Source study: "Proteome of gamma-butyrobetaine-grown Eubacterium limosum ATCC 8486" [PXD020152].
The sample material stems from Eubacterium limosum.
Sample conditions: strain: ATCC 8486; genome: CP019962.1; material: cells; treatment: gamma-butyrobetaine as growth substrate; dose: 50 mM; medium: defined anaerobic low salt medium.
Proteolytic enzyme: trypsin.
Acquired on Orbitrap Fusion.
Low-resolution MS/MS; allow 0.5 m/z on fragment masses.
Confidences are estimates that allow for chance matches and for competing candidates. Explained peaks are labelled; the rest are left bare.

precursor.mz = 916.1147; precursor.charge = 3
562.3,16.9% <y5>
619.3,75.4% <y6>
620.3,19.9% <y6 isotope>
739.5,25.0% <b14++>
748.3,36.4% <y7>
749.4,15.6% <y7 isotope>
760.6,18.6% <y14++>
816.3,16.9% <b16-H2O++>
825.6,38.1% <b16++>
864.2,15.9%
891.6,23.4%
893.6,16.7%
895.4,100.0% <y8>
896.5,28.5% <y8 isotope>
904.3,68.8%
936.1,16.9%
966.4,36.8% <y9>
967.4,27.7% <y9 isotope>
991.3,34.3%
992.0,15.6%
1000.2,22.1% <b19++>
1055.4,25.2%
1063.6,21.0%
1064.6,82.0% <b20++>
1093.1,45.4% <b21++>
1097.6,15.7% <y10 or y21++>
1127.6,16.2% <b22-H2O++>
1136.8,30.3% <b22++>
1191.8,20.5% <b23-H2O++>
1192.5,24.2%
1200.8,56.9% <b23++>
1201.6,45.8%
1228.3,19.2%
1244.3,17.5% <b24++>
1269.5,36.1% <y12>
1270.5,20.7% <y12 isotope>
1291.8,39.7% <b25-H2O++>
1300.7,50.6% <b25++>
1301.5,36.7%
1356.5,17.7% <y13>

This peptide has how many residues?
Peptide length = 26 residues.

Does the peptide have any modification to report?
No, none.

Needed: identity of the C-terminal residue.
It is lysine (K).

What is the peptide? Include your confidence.
#1 ITLKPNEGTTTAYSGDMAFEGSQSLK, probability 0.99